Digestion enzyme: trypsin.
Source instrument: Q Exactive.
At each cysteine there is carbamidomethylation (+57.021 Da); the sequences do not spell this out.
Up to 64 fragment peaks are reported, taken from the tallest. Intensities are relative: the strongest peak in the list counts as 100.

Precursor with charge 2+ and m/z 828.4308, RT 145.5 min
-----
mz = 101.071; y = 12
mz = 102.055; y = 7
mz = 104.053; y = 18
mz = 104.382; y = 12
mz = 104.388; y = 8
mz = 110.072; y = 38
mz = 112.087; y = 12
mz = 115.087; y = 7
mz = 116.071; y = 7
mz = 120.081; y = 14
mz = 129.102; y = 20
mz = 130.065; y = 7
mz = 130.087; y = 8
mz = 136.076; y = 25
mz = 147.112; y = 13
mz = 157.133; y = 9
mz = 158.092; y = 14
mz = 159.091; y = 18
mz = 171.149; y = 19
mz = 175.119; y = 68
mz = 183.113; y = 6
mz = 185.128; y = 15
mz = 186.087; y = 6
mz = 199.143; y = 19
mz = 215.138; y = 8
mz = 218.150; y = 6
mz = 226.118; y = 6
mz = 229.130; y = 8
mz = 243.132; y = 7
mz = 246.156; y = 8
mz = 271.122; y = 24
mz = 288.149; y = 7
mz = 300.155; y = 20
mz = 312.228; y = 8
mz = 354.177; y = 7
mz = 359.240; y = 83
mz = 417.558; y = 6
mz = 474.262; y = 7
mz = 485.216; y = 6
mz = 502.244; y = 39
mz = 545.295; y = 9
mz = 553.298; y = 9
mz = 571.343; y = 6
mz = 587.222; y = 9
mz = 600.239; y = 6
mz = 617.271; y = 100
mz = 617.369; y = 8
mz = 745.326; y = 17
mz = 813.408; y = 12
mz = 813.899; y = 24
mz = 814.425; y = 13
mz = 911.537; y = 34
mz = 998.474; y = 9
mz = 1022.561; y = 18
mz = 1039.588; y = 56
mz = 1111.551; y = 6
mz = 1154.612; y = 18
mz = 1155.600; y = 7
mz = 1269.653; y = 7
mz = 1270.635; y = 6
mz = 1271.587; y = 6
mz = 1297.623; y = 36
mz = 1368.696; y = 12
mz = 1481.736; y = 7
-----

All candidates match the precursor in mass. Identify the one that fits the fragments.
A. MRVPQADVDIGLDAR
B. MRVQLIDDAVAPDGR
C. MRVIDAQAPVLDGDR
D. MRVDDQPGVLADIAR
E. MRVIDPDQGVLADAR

Candidate D: MRVDDQPGVLADIAR. Matches among the b and y ions: 7 for A, 5 for B, 6 for C, 18 for D and 8 for E.

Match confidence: almost certain
Interpreted peaks:
175.119,y1
246.156,y2
359.240,y3
474.262,y4
545.295,y5
911.537,y9
1039.588,y10
1154.612,y11
1269.653,y12
1368.696,y13
288.149,b2
502.244,b4
617.271,b5
745.326,b6
998.474,b9
1111.551,b10
1297.623,b12
1481.736,b14
158.092,y1-NH3
229.130,y2-NH3
1022.561,y10-NH3
271.122,b2-NH3
485.216,b4-NH3
600.239,b5-NH3
157.133,int(LA-CO)
185.128,int(LA)
226.118,int(QP)
300.155,int(LAD)
553.298,int(PGVLAD)
101.071,Q immonium
104.053,M immonium
112.087,R-NH3 immonium